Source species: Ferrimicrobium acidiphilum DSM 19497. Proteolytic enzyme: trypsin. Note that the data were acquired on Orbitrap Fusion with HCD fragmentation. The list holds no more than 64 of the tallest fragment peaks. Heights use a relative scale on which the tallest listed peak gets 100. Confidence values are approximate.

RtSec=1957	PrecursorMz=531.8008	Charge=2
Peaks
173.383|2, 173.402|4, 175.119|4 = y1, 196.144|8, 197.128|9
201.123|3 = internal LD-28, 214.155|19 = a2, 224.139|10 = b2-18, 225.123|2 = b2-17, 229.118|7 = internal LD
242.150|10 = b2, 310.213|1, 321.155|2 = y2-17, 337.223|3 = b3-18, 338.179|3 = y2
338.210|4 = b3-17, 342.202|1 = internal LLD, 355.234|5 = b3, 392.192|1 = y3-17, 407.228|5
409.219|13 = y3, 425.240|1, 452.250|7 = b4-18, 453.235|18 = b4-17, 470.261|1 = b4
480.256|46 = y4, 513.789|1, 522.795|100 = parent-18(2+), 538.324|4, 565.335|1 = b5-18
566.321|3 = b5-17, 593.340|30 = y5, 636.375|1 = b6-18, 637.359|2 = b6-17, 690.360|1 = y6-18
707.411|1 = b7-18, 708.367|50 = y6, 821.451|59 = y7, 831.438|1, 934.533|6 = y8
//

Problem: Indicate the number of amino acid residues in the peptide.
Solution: 9 residues long.

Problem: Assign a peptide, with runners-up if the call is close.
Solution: QLLDIAAYR 0.99

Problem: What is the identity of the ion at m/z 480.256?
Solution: For m/z 480.256, the assignment is y4: the last 4 residues (AAYR), charge 1+.

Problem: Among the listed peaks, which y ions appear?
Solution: y1, y2, y3, y4, y5, y6, y7 and y8.

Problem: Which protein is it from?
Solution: Glycine cleavage system H protein (gcvH1, A0A0D8FYA8), residues 125 to 133.